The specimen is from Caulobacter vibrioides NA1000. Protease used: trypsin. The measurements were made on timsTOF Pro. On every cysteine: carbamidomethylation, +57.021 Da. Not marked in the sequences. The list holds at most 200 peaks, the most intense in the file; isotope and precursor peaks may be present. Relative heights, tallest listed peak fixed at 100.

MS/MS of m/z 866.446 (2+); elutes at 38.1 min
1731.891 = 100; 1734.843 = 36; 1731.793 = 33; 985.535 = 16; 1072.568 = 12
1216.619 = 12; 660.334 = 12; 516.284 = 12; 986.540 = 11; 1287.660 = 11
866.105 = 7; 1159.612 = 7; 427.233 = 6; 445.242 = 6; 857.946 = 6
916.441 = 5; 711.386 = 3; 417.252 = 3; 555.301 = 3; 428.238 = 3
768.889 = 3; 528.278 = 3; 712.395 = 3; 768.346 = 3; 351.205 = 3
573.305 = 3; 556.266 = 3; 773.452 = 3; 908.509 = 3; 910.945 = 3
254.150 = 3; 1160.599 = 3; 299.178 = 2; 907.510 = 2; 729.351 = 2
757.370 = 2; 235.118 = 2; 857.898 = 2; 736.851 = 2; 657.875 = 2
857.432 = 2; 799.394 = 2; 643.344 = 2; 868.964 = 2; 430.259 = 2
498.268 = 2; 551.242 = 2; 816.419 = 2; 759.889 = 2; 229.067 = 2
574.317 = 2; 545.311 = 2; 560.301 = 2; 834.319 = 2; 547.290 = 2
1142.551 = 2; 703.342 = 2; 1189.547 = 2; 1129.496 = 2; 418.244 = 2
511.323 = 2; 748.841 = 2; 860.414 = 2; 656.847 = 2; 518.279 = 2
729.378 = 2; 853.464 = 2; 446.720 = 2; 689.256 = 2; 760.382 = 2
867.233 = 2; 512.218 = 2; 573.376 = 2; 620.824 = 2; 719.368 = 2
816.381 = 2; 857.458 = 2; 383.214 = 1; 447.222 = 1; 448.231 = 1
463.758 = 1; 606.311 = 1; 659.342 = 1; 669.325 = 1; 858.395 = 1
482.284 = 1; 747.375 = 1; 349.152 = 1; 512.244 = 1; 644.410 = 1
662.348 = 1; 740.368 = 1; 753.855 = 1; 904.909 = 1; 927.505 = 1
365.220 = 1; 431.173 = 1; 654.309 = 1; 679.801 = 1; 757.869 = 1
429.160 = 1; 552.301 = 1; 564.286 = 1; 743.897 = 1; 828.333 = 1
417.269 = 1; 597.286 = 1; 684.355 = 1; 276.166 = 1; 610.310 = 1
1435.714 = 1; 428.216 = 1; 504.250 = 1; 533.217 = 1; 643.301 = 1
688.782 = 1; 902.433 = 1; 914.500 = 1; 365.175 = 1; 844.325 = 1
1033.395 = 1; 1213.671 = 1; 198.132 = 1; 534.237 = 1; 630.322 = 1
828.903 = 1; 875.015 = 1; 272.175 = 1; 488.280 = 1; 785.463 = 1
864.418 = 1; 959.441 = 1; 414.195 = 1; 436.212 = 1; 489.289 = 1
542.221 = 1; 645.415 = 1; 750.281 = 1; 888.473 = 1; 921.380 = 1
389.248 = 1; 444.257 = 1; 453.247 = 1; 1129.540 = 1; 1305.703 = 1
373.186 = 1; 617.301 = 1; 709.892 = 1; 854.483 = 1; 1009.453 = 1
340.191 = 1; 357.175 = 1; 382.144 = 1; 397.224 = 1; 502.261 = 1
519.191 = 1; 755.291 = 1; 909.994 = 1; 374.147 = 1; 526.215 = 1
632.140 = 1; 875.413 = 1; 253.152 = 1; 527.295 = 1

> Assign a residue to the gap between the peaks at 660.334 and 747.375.
Observed difference: 87.041. Matching residue: serine (S). Residue mass: 87.032.

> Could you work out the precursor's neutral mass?
It is 1730.877 Da, since (m/z − 1.00728) × 2 gives that value.

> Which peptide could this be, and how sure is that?
PVTFAGSSPDEALALTR [almost certain, 99%]

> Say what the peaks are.
prec 1731.891 | y9 985.535 | y10 1072.568 | y12 1216.619 | b7 660.334 | b5 516.284 | y9 13C 986.540 | y13 1287.660 | y11 1159.612 | b4-H2O 427.233 | b4 445.242 | prec-NH3 2+ 857.946 | a4 417.252 | b6-H2O 555.301 | b4-H2O 13C 428.238 | y10-NH3 2+ 528.278 | b6 573.305 | y7 773.452 | b8-H2O 729.351 | b5-H2O 498.268 | y15-NH3 2+ 759.889 | a6 545.311 | y5 573.376 | prec-H2O 2+ 857.458 | b8 747.375 | y6 644.410 | int(SPDE) 429.160 | int(PDEALA) 597.286 | y2 276.166 | b10 959.441 | y6 13C 645.415 | y8 888.473 | y3 389.248